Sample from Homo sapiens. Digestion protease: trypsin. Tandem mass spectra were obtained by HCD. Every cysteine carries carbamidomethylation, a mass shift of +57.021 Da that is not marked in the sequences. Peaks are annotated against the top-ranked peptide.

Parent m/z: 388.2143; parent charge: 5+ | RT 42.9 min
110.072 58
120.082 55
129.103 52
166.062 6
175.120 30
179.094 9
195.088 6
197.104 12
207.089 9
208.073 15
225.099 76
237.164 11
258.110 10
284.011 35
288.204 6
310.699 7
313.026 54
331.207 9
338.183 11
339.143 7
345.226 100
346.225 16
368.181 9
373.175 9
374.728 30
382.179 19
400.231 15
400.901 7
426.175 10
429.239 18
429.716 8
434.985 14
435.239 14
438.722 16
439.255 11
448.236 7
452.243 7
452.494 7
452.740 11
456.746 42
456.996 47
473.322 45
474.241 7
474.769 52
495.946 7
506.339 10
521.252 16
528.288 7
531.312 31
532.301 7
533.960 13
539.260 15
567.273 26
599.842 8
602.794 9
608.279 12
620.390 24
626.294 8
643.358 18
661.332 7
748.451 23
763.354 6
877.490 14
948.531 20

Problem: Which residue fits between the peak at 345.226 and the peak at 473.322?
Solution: The match is lysine (K): gap 128.096, residue mass 128.095.

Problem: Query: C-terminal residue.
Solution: Arginine (R)

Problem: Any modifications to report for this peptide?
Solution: The answer is no.

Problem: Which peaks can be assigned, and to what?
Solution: 175.12 (y1); 288.20 (y2); 345.23 (y3); 473.32 (y4); 237.16 (y4++); 620.39 (y5); 310.70 (y5++); 748.45 (y7); 374.73 (y7++); 877.49 (y8); 439.26 (y8++); 948.53 (y9); 474.77 (y9++); 531.31 (y10++); 599.84 (y11++); 400.23 (y11+++); 643.36 (y12++); 429.24 (y12+++); 495.95 (y14+++); 533.96 (y15+++); 338.18 (b3); 539.26 (b5); 438.72 (b8++); 521.25 (b5-H2O); 429.72 (b8-H2O++); 197.10 (int. SH-CO); 207.09 (int. SH-H2O); 225.10 (int. SH); 258.11 (int. AEG); 339.14 (int. SHN); 426.18 (int. SHNS); 110.07 (immonium H); 120.08 (immonium F)

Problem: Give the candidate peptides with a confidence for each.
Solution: LSHNSISHIAEGAFKGLR
Reliability: secure
Alternative assignments: -

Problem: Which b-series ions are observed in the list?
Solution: b3, b5 and b8.

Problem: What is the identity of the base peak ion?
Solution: At m/z 345.226: y3, corresponding to the last 3 residues (GLR), charge 1+.

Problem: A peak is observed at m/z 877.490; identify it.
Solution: The ion y8 accounts for m/z 877.490: the last 8 residues (EGAFKGLR), charge 1+.